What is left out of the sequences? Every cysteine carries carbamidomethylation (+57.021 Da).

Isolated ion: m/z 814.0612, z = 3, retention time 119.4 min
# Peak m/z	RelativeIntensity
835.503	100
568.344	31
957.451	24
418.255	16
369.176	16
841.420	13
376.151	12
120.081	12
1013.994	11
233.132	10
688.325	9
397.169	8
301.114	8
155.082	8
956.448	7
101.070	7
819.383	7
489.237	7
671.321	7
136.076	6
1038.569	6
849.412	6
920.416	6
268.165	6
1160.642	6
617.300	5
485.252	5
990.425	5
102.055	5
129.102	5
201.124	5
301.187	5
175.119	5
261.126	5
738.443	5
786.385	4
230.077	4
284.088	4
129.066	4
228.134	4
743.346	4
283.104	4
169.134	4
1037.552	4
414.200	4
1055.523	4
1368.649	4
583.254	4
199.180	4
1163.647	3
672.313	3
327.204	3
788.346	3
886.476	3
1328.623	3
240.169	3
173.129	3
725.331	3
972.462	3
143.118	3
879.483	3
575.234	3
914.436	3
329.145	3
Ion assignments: [(957.451, "y16++"), (841.420, "y7"), (120.081, "immonium F"), (1013.994, "y17++"), (397.169, "b4-NH3"), (301.114, "b3"), (956.448, "y8"), (101.070, "a1"), (671.321, "y5"), (136.076, "immonium Y"), (849.412, "y14++"), (485.252, "y3"), (102.055, "immonium E"), (175.119, "y1"), (284.088, "b3-NH3"), (743.346, "b7"), (283.104, "b3-H2O"), (414.200, "b4"), (1055.523, "y9"), (1368.649, "b12-NH3"), (583.254, "y4-NH3")]
Best match: QGDIISEIRDEEVDGLADFYR [99%]
Modifications: none
Precursor error: +2.6 ppm
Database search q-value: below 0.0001
Order not fixed by the main ion series: Q1-D3, S6-E7, I8-E12, G15-L16, A17-D18, F19-Y20

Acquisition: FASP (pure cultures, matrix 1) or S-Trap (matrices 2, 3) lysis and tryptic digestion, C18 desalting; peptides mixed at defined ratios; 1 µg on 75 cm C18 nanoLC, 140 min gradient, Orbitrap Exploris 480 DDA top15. Enzyme: trypsin. Instrument = Orbitrap Exploris 480; fragmentation = HCD.